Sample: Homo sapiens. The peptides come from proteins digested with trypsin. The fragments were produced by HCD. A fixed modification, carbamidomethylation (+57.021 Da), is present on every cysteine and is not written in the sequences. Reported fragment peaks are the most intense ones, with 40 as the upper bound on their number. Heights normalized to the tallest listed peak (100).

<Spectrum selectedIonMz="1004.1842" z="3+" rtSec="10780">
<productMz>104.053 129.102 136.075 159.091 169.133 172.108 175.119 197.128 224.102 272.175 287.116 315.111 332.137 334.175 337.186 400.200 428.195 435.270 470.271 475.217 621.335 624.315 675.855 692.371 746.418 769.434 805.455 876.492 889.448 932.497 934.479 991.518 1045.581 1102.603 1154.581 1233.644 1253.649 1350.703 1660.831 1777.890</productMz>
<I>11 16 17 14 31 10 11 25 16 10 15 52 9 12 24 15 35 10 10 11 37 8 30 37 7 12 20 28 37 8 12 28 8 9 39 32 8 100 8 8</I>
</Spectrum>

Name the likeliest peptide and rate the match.
- WLKGQGVYLGMPGCLPVYDALAGEFIR (99%)

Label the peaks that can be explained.
104.05 → immonium M
136.08 → immonium Y
159.09 → immonium W
169.13 → int(PV-CO)
175.12 → y1
197.13 → int(PV)
272.18 → a2
315.11 → int(PGC)
334.18 → int(YLG)
428.20 → int(PGCL)
435.27 → y3
475.22 → int(PVYD)
621.34 → y5
624.32 → int(PGCLPV)
675.86 → y12++
692.37 → y6
769.43 → b7
805.46 → y7
876.49 → y8
889.45 → y16++
932.50 → b8
991.52 → y9
1045.58 → b9
1102.60 → b10
1154.58 → y10
1233.64 → b11
1253.65 → y11
1350.70 → y12
1660.83 → b15
1777.89 → y16

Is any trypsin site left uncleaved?
Cleavage was missed after K3, for a total of 1.

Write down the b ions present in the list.
b7, b8, b9, b10, b11 and b15.